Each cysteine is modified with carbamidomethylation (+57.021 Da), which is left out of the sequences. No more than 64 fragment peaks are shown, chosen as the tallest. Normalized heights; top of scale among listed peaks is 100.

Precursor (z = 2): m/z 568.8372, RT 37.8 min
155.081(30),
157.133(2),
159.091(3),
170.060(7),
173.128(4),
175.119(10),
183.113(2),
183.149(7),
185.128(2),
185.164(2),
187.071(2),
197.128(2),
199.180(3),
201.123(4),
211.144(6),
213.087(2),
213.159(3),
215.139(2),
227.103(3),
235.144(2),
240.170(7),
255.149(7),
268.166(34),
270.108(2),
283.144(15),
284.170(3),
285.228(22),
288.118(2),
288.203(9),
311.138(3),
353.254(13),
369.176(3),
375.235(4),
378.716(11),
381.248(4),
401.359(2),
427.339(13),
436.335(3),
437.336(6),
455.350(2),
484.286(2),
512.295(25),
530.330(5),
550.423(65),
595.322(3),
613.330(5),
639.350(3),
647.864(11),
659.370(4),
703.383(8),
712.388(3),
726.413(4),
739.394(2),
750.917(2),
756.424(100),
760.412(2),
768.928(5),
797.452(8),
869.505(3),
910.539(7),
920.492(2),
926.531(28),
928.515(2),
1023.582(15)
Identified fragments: {"y1": 175.119, "y2": 288.203, "y4": 530.330, "y5": 659.370, "y6": 756.424, "y6^2": 378.716, "y7": 869.505, "y8": 926.531, "y9": 1023.582, "y9^2": 512.295, "b2": 211.144, "b3": 268.166, "b4": 381.248, "y6-NH3": 739.394, "a2": 183.149, "a3": 240.170, "a4": 353.254, "internal PG": 155.081, "internal PE": 227.103}
What it could be:
#1 IPGLPELELR, probability 99%
Modified residues: none | Chemical formula: C52H89N13O15 | Precursor mass error: -0.2 ppm | Share of listed intensity explained: 54% | Source protein: LOW QUALITY PROTEIN: UDP-glycosyltransferase 74F2-like (LOC104216726, A0A1U7VAT8) | Location: 165-174 | Measured neutral mass: 1135.660 Da | Residues the ladder does not order: L7-E8

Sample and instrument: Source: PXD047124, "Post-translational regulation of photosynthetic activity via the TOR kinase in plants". The biological source of the sample is Nicotiana benthamiana. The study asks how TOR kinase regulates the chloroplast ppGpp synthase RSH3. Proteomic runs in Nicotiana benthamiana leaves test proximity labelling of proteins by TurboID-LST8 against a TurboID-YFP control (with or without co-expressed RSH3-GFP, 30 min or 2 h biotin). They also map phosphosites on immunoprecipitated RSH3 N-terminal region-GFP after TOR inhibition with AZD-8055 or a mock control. Sample conditions: material: leaf; treatment: biotin labelling; extract: streptavidin enrichment of biotinylated proteins. The proteins underwent trypsin digestion. Mass spectrometer Q Exactive, fragmentation HCD.